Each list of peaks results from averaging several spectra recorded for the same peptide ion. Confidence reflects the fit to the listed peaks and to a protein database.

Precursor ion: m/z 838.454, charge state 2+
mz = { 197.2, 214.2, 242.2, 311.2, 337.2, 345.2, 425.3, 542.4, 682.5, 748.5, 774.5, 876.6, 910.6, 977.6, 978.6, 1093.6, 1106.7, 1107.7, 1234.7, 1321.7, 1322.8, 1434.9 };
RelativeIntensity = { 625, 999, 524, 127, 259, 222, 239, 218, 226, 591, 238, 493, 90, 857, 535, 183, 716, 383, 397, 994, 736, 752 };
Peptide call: QILSQETQYLPVTR (prob. 99%)
Elemental formula: C74H122N20O24 | Calculated mass: 1674.8941 Da
Assigned peaks: 748.5 -> y(6), 876.6 -> y(7) +Q, 977.6 -> y(8) +T, 1106.7 -> y(9) +E, 1234.7 -> y(10) +Q, 1321.7 -> y(11) +S, 1434.9 -> y(12) +L, 774.5 -> y(13)^2 +I, 242.2 -> b(2) +QI, 337.2 -> b(3)-H2O, 425.3 -> b(4)-NH3, 682.5 -> b(6)-NH3, 910.6 -> b(8)-H2O, 214.2 -> a(2), 542.4 -> a(5), 978.6 -> y(8) M+1, 1107.7 -> y(9) M+1, 1322.8 -> y(11) M+1

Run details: organism=Zea mays. Spectra were acquired by HCD fragmentation. Fragments were measured at unit resolution, so match them within 0.5 m/z.